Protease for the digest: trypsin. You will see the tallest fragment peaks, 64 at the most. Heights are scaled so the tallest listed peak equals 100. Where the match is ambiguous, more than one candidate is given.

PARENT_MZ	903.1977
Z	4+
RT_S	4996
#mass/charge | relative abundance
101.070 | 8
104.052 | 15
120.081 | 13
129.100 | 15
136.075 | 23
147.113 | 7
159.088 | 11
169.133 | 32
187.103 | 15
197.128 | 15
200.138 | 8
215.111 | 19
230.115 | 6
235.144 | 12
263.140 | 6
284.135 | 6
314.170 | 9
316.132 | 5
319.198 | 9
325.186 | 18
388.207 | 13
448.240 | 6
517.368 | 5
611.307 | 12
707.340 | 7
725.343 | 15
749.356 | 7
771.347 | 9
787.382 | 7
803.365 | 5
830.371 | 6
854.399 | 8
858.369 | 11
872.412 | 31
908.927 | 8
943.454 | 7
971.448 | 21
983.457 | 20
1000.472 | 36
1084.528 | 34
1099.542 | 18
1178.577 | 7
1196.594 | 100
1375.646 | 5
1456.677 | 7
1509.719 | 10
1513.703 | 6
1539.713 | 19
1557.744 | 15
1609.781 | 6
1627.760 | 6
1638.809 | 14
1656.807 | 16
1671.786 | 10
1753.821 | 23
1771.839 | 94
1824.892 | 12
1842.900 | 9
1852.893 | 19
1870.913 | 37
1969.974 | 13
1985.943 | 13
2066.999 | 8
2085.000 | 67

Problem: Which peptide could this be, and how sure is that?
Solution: VYDDLDHLLKDETVDVVDVMVPVQFNYETAK
Estimated probability: 99%

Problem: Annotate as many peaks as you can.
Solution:
101.070	imm(Q)
104.052	imm(M)
120.081	imm(F)
136.075	imm(Y)
147.113	y1
169.133	int(VP-CO)
197.128	int(VP)
200.138	y2-H2O
235.144	a2
263.140	b2
314.170	int(VDV)
319.198	y3
325.186	int(PVQ)
448.240	y4
611.307	y5
707.340	y6-H2O
725.343	y6
830.371	a7
854.399	y7-H2O
858.369	b7
872.412	y7
943.454	a8
971.448	b8
983.457	y8-NH3
1000.472	y8
1084.528	b9
1099.542	y9
1178.577	y10-H2O
1196.594	y10
1557.744	b13
1638.809	b14-H2O
1656.807	b14
1753.821	b15-H2O
1771.839	b15
1842.900	a16
1852.893	b16-H2O
1870.913	b16
1969.974	b17
2066.999	b18-H2O
2085.000	b18

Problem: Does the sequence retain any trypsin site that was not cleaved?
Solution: Number missed: 1, directly after K10.